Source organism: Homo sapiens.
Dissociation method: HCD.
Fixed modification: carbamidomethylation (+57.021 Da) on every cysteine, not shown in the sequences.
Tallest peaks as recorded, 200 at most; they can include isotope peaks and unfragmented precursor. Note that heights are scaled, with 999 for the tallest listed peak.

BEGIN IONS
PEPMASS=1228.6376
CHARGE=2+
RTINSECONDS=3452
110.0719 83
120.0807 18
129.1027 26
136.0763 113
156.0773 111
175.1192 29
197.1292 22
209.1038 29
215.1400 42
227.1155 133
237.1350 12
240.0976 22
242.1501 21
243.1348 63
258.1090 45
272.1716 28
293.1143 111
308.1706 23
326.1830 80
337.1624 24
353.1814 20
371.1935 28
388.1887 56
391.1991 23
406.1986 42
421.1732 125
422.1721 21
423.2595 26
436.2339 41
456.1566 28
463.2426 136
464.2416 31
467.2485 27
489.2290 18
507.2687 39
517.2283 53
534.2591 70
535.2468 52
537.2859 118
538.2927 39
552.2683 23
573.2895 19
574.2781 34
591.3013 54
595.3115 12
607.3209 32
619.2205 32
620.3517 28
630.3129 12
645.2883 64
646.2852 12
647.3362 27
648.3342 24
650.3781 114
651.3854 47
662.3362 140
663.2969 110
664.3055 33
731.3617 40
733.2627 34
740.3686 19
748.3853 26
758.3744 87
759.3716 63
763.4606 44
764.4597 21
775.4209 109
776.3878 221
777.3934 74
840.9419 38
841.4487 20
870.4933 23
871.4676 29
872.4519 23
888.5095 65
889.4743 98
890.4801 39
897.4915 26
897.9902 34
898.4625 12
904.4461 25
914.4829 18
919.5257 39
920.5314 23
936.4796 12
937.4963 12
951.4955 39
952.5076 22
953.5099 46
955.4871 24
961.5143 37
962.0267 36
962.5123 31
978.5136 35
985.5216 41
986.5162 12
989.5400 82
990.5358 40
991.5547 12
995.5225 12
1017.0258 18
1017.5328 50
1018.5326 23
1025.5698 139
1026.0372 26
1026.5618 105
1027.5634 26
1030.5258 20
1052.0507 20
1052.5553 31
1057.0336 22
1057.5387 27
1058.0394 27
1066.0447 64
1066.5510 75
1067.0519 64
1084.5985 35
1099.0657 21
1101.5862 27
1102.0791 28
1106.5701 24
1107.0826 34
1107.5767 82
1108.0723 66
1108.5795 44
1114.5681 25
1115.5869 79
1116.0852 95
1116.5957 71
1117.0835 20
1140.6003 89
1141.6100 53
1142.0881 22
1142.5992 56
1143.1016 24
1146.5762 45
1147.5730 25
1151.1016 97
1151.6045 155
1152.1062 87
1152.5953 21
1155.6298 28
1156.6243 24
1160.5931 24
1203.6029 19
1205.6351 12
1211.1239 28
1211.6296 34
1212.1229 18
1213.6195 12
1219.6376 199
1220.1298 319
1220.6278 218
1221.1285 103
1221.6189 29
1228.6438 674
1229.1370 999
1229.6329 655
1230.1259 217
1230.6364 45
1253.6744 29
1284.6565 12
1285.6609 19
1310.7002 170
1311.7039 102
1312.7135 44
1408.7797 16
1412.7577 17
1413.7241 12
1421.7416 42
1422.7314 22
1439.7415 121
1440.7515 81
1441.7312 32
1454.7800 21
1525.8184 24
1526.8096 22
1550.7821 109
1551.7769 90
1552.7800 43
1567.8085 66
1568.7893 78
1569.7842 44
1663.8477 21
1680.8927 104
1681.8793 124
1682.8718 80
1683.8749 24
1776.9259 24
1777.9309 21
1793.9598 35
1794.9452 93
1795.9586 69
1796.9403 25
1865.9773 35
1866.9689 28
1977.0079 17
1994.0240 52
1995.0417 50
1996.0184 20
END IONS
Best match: EIYEQLLQEGIDHLLAQHVAH
Reliability: confident
Next best: none
Mass error: +4.5 ppm; Bond coverage: 19 of 20; Species: Homo sapiens; Observed mass: 2455.261 Da; Stretches of unproven order: E1-I2
Labelled peaks:
imm. H: 110.0719
imm. Y: 136.0763
y1: 156.0773
y2-H2O: 209.1038
a2: 215.1400
y2: 227.1155
int HV: 237.1350
int EQ-H2O: 240.0976
int QL: 242.1501
b2: 243.1348
int EQ: 258.1090
int YE: 293.1143
y3-H2O: 308.1706
y3: 326.1830
int AQH: 337.1624
int EQL-H2O: 353.1814
int EQL: 371.1935
b3-H2O: 388.1887
b3: 406.1986
int YEQ: 421.1732
int AQHV: 436.2339
y4: 463.2426
y4 M+1: 464.2416
b4-H2O: 517.2283
int IYEQ: 534.2591
b4: 535.2468
y5-NH3: 574.2781
y5: 591.3013
b5-H2O: 645.2883
y12-NH3++: 647.3362
y6: 662.3362
b5: 663.2969
b5 M+1: 664.3055
a6: 748.3853
b6-H2O: 758.3744
b6-H2O M+1: 759.3716
y7: 775.4209
b6: 776.3878
b6 M+1: 777.3934
y15++: 840.9419
y15++ M+1: 841.4487
b7-H2O: 871.4676
b7-NH3: 872.4519
y8: 888.5095
b7: 889.4743
b7 M+1: 890.4801
y16++: 897.4915
y16++ M+1: 897.9902
y17++: 961.5143
a8: 989.5400
a8 M+1: 990.5358
y18-H2O++: 1017.0258
b8: 1017.5328
b8 M+1: 1018.5326
y9: 1025.5698
y18++: 1026.0372
b18-H2O++: 1057.0336
b18-H2O++ M+1: 1057.5387
b18-H2O++ M+2: 1058.0394
b18++: 1066.0447
b18++ M+1: 1066.5510
b18++ M+2: 1067.0519
y19-NH3++: 1099.0657
b19-H2O++: 1106.5701
y19++: 1107.5767
y19++ M+1: 1108.0723
y19++ M+2: 1108.5795
b19++: 1115.5869
b19++ M+1: 1116.0852
b19++ M+2: 1116.5957
y10: 1140.6003
y10 M+1: 1141.6100
b20-H2O++: 1142.0881
b20-NH3++: 1142.5992
b20-NH3++ M+1: 1143.1016
b9: 1146.5762
b9 M+1: 1147.5730
b20++: 1151.1016
b20++ M+1: 1151.6045
b20++ M+2: 1152.1062
b10: 1203.6029
prec-H2O++: 1219.6376
prec-H2O++ M+1: 1220.1298
prec-H2O++ M+2: 1220.6278
prec-H2O++ M+3: 1221.1285
prec++: 1228.6438
prec++ M+1: 1229.1370
prec++ M+2: 1229.6329
prec++ M+3: 1230.1259
y11: 1253.6744
y12: 1310.7002
y12 M+1: 1311.7039
y12 M+2: 1312.7135
y13-H2O: 1421.7416
y13: 1439.7415
y13 M+1: 1440.7515
y14-NH3: 1550.7821
y14-NH3 M+1: 1551.7769
y14-NH3 M+2: 1552.7800
y14: 1567.8085
b13: 1568.7893
b13 M+1: 1569.7842
b14-H2O: 1663.8477
y15: 1680.8927
b14: 1681.8793
b14 M+1: 1682.8718
b14 M+2: 1683.8749
b15-H2O: 1776.9259
b15-H2O M+1: 1777.9309
y16: 1793.9598
b15: 1794.9452
b15 M+1: 1795.9586
b16: 1865.9773
b16 M+1: 1866.9689
b17-NH3: 1977.0079
b17: 1994.0240
b17 M+1: 1995.0417